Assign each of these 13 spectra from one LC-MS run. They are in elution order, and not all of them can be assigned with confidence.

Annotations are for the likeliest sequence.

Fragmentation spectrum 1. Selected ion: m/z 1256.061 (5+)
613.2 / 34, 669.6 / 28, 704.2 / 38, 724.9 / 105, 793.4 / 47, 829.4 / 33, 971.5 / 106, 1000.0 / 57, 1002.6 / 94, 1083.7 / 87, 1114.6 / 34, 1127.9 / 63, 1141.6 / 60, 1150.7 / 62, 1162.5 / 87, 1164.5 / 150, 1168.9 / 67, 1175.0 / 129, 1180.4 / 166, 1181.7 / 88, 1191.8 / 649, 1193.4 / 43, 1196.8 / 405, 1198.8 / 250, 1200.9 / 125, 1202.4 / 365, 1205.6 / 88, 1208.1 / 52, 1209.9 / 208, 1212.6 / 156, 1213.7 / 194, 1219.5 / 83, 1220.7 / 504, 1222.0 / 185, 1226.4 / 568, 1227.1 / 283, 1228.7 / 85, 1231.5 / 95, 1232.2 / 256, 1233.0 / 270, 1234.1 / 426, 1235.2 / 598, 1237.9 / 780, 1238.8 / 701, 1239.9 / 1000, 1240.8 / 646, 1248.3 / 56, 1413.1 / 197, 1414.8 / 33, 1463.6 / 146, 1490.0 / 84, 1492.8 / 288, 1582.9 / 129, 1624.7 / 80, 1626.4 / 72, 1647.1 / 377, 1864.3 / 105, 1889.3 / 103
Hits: unidentified

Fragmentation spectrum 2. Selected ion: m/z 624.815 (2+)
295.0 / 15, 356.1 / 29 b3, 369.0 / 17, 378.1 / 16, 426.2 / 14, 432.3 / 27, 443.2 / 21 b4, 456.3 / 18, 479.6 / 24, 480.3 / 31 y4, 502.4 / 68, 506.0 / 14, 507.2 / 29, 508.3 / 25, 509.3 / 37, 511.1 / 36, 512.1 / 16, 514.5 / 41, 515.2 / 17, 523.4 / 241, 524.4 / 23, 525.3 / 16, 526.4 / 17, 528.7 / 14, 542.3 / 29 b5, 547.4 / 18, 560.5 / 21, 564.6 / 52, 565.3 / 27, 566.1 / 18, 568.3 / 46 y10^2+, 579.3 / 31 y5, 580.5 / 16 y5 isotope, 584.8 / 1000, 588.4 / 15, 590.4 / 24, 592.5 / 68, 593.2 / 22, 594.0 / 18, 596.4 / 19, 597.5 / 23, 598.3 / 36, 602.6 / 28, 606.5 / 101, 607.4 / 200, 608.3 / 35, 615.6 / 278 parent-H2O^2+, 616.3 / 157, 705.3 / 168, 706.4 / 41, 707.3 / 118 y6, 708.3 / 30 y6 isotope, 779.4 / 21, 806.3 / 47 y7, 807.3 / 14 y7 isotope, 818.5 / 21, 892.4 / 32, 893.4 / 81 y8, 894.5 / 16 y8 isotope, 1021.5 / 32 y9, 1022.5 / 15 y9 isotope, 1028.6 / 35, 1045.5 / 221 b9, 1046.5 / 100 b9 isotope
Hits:
  LNQSVQVM[Oxidation]EGK - almost certain
Mods: oxidation on M8
Calculated monoisotopic mass: 1247.6180 Da
Cleavages seen: 8 of 10

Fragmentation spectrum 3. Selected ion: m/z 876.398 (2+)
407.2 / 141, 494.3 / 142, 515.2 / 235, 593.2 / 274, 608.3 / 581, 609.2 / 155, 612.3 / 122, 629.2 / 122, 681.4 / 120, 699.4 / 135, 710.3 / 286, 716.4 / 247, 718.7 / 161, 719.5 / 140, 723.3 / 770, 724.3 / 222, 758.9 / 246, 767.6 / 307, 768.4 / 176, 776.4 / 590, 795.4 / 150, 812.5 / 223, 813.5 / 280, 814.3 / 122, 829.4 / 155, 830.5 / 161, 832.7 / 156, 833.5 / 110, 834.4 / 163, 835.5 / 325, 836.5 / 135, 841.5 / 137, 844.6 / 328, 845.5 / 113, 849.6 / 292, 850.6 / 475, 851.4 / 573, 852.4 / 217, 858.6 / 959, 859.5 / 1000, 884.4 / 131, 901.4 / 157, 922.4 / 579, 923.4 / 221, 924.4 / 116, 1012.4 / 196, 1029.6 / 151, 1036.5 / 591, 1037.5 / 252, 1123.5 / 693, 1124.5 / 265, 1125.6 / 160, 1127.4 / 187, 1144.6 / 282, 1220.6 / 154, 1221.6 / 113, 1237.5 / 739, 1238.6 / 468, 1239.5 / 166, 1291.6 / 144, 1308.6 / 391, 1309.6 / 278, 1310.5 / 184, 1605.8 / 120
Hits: unassigned

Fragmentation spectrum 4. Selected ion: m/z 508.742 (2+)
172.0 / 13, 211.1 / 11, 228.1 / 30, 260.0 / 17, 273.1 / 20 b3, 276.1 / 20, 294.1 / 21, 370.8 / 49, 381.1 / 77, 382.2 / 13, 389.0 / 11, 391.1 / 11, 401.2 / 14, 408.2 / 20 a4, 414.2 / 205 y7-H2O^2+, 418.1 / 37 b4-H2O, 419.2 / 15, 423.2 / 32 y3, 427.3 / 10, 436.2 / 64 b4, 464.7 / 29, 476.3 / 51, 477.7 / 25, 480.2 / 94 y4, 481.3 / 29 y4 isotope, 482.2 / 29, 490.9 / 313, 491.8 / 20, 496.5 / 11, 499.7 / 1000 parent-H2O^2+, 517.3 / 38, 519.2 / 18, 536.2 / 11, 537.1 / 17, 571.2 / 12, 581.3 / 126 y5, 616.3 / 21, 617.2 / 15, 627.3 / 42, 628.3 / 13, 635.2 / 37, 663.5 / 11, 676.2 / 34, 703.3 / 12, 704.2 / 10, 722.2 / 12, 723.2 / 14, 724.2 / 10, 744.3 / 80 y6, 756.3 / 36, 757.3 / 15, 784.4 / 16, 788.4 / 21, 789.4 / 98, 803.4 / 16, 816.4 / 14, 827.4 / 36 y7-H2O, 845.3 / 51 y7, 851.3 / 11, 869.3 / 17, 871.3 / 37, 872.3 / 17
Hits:
  GNTYTGFTR - highly likely
Mods: none
Calculated monoisotopic mass: 1015.4723 Da
Cleavages seen: 5 of 8

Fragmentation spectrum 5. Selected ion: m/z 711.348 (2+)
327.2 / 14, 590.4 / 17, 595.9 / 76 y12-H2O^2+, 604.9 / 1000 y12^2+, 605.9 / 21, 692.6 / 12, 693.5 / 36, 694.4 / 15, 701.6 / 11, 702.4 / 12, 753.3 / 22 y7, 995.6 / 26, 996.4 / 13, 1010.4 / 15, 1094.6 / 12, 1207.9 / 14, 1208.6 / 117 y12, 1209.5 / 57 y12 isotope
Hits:
  NVPTGTVDEFSGAK - about even

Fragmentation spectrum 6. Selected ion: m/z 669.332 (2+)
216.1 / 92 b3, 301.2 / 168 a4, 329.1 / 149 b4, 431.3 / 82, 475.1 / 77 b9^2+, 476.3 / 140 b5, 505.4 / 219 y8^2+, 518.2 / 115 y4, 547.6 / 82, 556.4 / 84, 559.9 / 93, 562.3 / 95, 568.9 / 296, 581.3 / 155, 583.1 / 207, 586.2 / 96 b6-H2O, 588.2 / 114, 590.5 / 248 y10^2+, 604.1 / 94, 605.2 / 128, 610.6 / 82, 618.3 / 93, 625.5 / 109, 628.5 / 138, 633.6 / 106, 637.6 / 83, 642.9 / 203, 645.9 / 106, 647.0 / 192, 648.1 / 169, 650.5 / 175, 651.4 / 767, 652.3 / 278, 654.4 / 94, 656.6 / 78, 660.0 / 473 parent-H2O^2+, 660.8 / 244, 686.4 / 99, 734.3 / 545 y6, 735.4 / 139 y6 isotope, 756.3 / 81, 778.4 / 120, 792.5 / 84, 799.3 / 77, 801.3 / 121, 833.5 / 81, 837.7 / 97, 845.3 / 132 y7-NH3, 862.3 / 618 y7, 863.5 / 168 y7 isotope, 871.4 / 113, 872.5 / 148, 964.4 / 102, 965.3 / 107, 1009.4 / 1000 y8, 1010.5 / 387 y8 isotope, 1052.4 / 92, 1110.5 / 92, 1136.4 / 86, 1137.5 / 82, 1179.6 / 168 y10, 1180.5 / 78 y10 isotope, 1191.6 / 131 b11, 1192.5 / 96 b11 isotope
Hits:
  SAGLFQSEEEIK - almost certain
Mods: none
Calculated monoisotopic mass: 1336.6511 Da
Cleavages seen: 8 of 11

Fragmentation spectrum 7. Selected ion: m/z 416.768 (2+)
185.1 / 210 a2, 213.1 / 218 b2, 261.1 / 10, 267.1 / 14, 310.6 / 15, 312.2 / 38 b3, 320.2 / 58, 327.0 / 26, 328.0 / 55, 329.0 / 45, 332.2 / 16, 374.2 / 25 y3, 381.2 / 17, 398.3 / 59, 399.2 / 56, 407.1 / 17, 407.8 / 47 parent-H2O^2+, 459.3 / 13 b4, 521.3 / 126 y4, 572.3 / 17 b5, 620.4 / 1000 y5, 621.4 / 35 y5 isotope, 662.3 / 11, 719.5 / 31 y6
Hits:
  LVVFLNK - about even
  IVVFLNK - about even

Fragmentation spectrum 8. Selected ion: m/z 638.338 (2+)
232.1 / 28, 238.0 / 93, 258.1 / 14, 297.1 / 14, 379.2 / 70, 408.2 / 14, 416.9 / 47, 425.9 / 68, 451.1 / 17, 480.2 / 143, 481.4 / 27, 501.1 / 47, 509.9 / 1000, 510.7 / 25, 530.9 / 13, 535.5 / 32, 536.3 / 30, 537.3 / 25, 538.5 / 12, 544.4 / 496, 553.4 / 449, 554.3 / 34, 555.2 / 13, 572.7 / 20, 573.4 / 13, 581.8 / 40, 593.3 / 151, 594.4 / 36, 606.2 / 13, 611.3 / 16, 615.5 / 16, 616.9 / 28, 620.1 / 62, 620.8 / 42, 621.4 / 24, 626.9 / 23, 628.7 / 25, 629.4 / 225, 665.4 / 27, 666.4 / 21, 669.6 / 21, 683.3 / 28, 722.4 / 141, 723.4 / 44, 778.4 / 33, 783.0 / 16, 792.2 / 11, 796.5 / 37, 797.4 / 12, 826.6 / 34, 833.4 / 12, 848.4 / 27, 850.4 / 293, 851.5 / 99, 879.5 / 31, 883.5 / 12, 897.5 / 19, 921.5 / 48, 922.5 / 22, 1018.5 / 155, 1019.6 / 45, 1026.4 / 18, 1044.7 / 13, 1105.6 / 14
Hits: no confident match

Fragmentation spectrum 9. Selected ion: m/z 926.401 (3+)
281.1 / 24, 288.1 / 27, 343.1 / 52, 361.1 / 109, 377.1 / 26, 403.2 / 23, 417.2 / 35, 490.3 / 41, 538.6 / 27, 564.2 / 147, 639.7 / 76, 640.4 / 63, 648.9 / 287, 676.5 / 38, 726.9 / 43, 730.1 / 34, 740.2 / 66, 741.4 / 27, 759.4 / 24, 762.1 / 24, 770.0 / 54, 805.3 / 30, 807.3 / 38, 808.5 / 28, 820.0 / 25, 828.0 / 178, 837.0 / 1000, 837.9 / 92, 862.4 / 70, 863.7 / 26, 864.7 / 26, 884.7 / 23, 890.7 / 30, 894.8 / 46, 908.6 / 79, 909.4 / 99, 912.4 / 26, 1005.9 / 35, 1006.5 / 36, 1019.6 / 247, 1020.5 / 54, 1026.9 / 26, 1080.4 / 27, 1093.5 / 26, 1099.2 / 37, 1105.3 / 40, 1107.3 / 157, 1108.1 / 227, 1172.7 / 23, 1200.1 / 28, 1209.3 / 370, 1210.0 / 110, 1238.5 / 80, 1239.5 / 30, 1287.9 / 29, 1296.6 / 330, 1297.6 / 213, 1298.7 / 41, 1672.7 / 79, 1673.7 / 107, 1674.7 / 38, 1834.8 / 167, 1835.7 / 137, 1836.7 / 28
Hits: no peptide assigned

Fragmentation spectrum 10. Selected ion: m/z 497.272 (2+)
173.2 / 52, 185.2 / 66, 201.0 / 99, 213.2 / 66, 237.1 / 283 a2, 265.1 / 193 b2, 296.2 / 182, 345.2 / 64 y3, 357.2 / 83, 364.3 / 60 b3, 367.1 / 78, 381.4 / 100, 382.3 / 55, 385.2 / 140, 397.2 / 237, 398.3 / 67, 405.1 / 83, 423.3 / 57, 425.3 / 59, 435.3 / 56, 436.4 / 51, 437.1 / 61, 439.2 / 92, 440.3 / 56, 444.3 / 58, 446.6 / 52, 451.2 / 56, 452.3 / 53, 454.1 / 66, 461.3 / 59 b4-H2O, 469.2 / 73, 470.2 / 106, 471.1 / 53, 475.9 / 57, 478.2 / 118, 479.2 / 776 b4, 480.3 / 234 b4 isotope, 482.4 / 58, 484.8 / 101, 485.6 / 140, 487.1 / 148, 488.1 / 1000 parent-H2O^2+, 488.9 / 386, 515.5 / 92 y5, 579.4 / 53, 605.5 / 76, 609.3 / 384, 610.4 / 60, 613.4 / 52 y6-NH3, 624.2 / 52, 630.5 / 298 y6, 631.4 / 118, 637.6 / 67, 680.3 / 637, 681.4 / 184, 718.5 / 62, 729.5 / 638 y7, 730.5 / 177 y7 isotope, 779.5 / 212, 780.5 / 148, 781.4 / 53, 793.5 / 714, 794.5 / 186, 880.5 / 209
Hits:
  TYVDGLIGR - more likely than not

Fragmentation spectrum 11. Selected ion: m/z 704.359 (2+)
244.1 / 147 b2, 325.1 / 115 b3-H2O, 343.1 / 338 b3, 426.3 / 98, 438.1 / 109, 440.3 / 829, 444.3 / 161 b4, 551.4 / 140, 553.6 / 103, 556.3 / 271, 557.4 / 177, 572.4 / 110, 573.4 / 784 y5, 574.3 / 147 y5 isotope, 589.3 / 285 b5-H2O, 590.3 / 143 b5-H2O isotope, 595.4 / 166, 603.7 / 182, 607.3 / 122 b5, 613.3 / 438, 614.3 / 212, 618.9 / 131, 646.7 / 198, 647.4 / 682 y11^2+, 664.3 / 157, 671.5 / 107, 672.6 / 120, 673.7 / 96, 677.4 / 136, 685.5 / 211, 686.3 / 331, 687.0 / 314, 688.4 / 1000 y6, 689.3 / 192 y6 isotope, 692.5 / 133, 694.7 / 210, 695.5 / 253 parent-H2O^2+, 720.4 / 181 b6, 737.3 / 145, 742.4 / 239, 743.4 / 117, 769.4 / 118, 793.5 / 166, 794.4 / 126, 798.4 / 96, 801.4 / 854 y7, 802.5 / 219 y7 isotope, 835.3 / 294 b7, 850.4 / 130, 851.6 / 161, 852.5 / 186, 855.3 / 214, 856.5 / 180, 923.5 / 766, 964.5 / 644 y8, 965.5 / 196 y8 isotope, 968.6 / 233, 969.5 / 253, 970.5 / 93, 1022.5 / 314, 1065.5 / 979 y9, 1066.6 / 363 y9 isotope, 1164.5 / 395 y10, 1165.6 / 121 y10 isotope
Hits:
  NEVTYLDPSLTR - almost certain
Mods: none
Calculated monoisotopic mass: 1406.7042 Da
Cleavages seen: 7 of 11

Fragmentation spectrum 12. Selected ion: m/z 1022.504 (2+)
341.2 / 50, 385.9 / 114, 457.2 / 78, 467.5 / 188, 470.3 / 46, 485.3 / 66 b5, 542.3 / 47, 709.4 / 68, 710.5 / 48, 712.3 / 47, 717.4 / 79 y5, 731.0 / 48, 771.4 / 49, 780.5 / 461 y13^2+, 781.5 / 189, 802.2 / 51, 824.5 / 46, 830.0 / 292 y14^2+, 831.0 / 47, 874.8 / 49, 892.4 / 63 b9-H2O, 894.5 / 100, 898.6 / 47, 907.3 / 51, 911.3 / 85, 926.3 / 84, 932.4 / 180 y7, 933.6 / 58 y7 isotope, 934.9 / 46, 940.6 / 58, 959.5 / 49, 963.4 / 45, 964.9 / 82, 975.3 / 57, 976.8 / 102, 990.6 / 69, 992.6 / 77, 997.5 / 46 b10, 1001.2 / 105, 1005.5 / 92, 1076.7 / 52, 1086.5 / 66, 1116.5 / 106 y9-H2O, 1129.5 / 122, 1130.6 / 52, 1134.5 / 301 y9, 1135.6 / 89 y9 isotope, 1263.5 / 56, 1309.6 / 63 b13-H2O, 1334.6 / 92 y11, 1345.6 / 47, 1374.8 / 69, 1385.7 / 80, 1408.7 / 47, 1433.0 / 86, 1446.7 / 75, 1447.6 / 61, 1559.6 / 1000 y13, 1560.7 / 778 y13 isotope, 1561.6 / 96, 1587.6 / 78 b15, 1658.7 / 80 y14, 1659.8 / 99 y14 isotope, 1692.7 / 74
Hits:
  NTGIVPQSLSDTNPYFYK - almost certain
Mods: none
Calculated monoisotopic mass: 2042.9949 Da
Cleavages seen: 8 of 17

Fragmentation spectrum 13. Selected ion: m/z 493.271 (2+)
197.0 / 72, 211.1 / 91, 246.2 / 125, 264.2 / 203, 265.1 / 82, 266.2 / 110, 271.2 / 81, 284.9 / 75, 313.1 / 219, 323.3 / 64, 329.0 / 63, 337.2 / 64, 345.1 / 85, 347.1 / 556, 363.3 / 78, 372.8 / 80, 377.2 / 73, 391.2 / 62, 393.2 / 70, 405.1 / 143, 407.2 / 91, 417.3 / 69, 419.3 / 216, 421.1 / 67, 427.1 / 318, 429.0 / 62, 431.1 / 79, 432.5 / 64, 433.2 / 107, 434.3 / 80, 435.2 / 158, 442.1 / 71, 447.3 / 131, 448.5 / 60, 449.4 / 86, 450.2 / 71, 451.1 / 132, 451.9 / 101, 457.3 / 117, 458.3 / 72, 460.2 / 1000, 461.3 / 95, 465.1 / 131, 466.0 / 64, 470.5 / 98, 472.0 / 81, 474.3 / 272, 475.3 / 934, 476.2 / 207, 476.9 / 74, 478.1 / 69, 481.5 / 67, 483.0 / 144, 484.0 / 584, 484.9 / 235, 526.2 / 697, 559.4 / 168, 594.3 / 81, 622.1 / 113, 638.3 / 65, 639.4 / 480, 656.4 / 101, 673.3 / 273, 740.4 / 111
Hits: unassigned

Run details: Peptides were generated by digestion with trypsin. These are CID spectra acquired on LTQ Orbitrap Velos. Low-resolution MS/MS; allow 0.5 m/z on fragment masses.